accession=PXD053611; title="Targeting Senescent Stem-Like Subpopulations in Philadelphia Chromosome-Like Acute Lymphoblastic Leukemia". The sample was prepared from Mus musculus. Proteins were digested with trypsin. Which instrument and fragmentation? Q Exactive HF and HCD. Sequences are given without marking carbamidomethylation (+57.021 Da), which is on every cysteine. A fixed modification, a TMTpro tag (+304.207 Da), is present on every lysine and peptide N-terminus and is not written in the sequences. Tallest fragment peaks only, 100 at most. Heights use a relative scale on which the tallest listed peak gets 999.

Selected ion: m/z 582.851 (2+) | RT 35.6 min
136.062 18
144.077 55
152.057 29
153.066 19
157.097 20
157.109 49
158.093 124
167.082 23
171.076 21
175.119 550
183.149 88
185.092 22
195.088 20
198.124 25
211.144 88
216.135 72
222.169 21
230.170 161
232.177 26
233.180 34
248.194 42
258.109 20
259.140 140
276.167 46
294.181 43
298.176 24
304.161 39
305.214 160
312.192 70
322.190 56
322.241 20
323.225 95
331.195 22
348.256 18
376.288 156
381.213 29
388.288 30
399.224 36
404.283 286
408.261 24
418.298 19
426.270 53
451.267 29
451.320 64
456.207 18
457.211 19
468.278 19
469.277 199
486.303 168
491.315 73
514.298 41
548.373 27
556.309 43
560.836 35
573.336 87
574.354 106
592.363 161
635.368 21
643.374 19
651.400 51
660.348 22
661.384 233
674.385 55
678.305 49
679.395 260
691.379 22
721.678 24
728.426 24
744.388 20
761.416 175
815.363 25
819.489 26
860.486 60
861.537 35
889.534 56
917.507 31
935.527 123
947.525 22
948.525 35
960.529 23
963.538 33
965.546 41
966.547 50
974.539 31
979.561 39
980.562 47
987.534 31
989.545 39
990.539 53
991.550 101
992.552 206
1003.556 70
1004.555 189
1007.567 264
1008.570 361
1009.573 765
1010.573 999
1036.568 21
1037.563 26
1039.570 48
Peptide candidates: {"VSTSPLTR": "very high, 99%"}
Modifications: only the fixed ones; Formula: C44[13C]7H90N12[15N]2O16; Calculated mass: 1163.6835 Da; Explained intensity: 39%; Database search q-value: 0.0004; Protein's organism: Mus musculus; Precursor neutral mass: 1163.687 Da
Peak assignments: y1 +R 175.119; y2 +T 276.167; y4 +PL 486.303; y5 +S 573.336; y6 +T 674.385; y7 +S 761.416; y7 2+ 381.213; b1 +V 404.283; b2 +S 491.315; b3 +T 592.363; b4 +S 679.395; b6 +PL 889.534; y1-H2O 157.109; y1-NH3 158.093; y2-NH3 259.140; y4-NH3 469.277; y5-NH3 556.309; y7-NH3 744.388; b3-H2O 574.354; b4-H2O 661.384; a1 376.288; a4 651.400; a6 861.537; internal PLT-H2O 294.181; internal SPL 298.176; internal PLT 312.192; internal TSPL 399.224; cleaved tag 305.214